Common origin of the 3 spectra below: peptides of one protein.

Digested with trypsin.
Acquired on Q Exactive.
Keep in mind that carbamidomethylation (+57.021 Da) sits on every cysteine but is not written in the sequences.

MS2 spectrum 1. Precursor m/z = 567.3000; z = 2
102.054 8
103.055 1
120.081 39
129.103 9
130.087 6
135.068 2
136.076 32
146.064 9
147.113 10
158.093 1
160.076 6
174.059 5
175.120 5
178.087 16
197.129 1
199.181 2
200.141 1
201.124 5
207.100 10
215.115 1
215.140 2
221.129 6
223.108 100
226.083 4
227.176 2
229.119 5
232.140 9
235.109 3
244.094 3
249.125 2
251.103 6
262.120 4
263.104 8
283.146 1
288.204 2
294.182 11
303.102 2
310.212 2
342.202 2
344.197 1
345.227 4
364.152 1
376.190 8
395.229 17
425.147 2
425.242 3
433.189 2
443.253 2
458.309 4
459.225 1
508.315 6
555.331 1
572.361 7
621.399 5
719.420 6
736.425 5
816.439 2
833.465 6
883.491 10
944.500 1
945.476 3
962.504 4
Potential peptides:
1. SYFDILTFK, confident
Identified fragments: 120.08: immonium F, 129.10: y1-H2O, 130.09: y1-NH3, 136.08: immonium Y, 147.11: y1, 197.13: int. LT-H2O, 199.18: int. IL-CO, 201.12: int. DI-CO, 215.14: int. LT, 221.13: int. TF-CO, 223.11: a2, 227.18: int. IL, 229.12: int. DI, 235.11: int. FD-CO, 249.13: int. TF, 251.10: b2, 263.10: int. FD, 294.18: y2, 342.20: int. DIL, 376.19: int. FDI, 395.23: y3, 443.25: int. DILT, 508.32: y4, 621.40: y5, 736.43: y6, 883.49: y7

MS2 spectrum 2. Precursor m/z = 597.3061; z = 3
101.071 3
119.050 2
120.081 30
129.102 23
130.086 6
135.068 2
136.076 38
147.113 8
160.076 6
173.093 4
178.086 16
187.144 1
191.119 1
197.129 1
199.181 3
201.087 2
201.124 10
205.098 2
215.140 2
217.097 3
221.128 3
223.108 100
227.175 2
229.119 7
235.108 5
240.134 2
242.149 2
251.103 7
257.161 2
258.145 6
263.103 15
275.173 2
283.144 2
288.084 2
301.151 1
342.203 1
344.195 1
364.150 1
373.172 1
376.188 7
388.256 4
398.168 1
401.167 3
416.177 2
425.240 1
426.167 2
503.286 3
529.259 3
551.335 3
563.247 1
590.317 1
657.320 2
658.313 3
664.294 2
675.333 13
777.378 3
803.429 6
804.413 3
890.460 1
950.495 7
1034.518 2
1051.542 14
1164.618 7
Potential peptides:
1. SYFDILTFKGDDLQK, confident
Identified fragments: 101.07: immonium Q, 120.08: immonium F, 129.10: y1-H2O, 130.09: y1-NH3, 136.08: immonium Y, 147.11: y1, 187.14: int. LT-CO, 197.13: int. LT-H2O, 199.18: int. IL-CO, 201.12: int. DI-CO, 215.14: int. LT, 223.11: a2, 227.18: int. IL, 229.12: int. DI, 235.11: int. FD-CO, 242.15: int. LQ, 251.10: b2, 257.16: y2-H2O, 258.15: y2-NH3, 263.10: int. FD, 275.17: y2, 288.08: int. GDD, 301.15: int. KGD, 342.20: int. DIL, 376.19: int. FDI, 388.26: y3, 398.17: b3, 401.17: int. GDDL, 416.18: int. KGDD, 426.17: int. YFD, 503.29: y4, 657.32: y6-H2O, 675.33: y6, 803.43: y7, 950.50: y8, 1034.52: y9-NH3, 1051.54: y9, 1164.62: y10

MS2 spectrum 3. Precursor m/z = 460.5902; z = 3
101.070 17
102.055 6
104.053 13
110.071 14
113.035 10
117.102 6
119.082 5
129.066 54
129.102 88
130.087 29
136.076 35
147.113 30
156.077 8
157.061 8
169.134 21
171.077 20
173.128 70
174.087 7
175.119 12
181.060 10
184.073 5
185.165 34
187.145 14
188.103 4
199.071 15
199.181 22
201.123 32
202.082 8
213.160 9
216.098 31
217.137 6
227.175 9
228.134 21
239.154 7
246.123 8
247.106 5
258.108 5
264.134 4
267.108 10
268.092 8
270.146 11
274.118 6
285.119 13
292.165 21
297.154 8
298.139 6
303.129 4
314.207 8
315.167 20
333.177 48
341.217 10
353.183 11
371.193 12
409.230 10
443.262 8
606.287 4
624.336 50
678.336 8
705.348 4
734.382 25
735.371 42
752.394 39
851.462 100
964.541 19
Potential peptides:
1. TNSLIVQYKGEK, confident
Identified fragments: 101.07: immonium Q, 102.06: immonium E, 129.10: y1-H2O, 130.09: y1-NH3, 136.08: immonium Y, 147.11: y1, 173.13: int. SL-CO, 174.09: int. NS-CO, 184.07: int. NS-H2O, 185.17: int. IV-CO, 188.10: a2, 199.07: b2-NH3, 199.18: int. LI-CO, 201.12: int. SL, 202.08: int. NS, 213.16: int. IV, 216.10: b2, 227.18: int. LI, 228.13: int. VQ, 285.12: b3-H2O, 292.17: int. YK, 303.13: b3, 314.21: int. SLI, 315.17: y3-H2O, 333.18: y3, 341.22: int. IVQ, 443.26: y4-H2O, 624.34: y5, 734.38: y6-H2O, 735.37: y6-NH3, 752.39: y6, 851.46: y7, 964.54: y8

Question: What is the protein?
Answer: Lipoprotein (FUT82_01820, A0AAF1DBI8, Treponema phagedenis).

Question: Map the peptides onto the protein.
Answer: TNSLIVQYKGEK (163-174), SYFDILTFK (175-183), SYFDILTFKGDDLQK (175-189).

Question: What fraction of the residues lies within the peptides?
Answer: 13% of the protein: 27 of 206 residues.